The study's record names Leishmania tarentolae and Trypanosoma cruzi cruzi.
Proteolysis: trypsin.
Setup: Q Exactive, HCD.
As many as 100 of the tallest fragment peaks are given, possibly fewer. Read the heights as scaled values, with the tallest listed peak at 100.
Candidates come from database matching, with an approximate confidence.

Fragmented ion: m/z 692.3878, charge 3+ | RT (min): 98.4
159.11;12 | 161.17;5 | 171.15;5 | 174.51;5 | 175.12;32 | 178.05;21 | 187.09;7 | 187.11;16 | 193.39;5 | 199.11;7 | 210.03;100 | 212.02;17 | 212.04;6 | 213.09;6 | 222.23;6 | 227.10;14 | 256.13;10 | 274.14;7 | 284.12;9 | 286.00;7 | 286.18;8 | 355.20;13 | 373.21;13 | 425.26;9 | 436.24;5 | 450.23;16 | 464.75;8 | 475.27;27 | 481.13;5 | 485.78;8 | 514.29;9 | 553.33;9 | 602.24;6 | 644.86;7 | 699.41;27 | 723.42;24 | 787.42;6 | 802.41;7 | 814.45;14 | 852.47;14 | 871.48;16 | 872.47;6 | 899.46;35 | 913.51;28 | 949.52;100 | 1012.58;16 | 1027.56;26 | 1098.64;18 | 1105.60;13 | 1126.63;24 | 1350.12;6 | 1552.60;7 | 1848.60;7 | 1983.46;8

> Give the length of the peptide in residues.
19 residues in total.

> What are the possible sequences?
KGRPGEFVVGVPEGLQHLR - confident

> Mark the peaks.
m/z 175.12: y(1)
m/z 284.12: int(PGE)
m/z 425.26: y(3)
m/z 436.24: b(8)++
m/z 475.27: y(8)++
m/z 485.78: b(9)++
m/z 514.29: b(10)++
m/z 553.33: y(4)
m/z 723.42: y(6)
m/z 852.47: y(7)
m/z 871.48: b(8)
m/z 949.52: y(8)
m/z 1027.56: b(10)
m/z 1098.64: a(11)
m/z 1105.60: y(10)
m/z 1126.63: b(11)

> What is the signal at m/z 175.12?
Peak m/z 175.12 -> y(1): the last residue (R), charge 1+.

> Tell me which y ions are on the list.
y1, y3, y4, y6, y7, y8 and y10.

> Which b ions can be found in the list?
b8, b9, b10 and b11.

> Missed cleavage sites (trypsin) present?
1 in total, after K1.